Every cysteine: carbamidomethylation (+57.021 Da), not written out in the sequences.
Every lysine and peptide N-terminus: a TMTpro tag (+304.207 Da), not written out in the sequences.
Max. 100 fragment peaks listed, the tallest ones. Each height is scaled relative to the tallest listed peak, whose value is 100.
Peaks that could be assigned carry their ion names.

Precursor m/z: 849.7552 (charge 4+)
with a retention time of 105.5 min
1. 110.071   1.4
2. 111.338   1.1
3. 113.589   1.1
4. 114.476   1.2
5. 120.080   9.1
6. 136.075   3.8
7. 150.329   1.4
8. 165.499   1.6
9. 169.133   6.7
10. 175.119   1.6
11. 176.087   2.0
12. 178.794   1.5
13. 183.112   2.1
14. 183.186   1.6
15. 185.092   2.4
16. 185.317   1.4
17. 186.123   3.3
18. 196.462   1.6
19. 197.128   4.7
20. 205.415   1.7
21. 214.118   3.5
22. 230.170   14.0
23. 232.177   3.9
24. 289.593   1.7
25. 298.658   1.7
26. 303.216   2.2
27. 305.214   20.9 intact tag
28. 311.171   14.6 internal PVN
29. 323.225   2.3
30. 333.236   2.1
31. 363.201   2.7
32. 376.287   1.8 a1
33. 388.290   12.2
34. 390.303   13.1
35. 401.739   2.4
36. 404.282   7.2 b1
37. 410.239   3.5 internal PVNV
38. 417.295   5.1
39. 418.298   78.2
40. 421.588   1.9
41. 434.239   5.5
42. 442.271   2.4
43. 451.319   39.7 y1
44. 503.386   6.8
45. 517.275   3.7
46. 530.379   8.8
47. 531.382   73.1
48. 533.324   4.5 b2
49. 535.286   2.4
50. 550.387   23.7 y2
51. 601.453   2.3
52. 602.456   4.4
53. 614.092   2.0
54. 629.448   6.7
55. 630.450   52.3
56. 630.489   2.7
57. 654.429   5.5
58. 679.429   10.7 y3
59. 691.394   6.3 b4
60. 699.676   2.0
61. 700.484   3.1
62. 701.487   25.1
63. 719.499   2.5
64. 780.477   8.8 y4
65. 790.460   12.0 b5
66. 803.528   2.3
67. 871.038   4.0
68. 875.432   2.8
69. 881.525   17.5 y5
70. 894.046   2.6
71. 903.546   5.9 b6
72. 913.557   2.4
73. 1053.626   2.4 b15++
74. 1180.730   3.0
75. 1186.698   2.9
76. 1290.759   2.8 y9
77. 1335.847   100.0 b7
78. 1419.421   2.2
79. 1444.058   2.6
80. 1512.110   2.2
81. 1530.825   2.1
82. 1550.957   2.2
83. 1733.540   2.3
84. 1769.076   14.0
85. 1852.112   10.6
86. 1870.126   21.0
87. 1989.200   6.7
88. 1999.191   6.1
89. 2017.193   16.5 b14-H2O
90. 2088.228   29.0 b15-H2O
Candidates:
1. VETGVLKPGM[Oxidation]VVTVAPVNVTTEVK	confident, 99%
PTMs: oxidation on M10
Elemental formula: C134[13C]21H266N30[15N]6O44S
Precursor error: -0.4 ppm
Backbone bonds with an ion: 12 of 23
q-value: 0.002
Observed mass: 3394.992 Da

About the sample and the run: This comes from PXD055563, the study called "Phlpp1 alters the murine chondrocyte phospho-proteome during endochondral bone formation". The analysed material came from Mus musculus. Recorded for this sample: material: chondrocytes; extract: total protein (unenriched); fraction: 04. Digested with trypsin. The measurements were made on Orbitrap Fusion Lumos.